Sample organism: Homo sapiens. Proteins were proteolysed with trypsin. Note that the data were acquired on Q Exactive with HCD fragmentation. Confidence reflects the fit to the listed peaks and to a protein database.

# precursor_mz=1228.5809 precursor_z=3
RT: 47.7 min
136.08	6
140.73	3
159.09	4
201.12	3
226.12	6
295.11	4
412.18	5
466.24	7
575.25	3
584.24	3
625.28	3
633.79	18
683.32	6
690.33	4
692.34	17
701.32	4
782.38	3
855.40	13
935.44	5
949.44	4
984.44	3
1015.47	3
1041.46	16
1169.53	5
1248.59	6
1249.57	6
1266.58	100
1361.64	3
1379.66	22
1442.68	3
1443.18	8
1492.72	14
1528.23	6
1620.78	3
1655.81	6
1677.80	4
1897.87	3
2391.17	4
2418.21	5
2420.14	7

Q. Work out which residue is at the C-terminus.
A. Arginine, i.e. R.

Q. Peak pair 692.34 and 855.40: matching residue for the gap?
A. With a residue mass of 163.06, tyrosine (Y) matches the gap of 163.06.

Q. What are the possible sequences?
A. VEGGTWAVYERPNFAGYMYILPQGEYPEYQR
Confidence in the match: 0.99

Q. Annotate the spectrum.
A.
- immonium Y, 136.08
- immonium W, 159.09
- a2, 201.12
- internal-PQ, 226.12
- internal-YM, 295.11
- internal-PQGE, 412.18
- y3, 466.24
- internal-PQGEY, 575.25
- y10-NH3²⁺, 625.28
- y10²⁺, 633.79
- b7-H2O, 683.32
- y11²⁺, 690.33
- y5, 692.34
- b7, 701.32
- b8-H2O, 782.38
- y6, 855.40
- b17²⁺, 949.44
- y7, 984.44
- y8, 1041.46
- y9, 1169.53
- b11, 1248.59
- y10, 1266.58
- y11-H2O, 1361.64
- y11, 1379.66
- y23²⁺, 1442.68
- y23²⁺+i, 1443.18
- y26²⁺, 1620.78
- y13, 1655.81
- b15, 1677.80
- b17, 1897.87

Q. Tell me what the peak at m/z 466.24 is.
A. m/z 466.24: y3, the last 3 residues (YQR), charge 1+.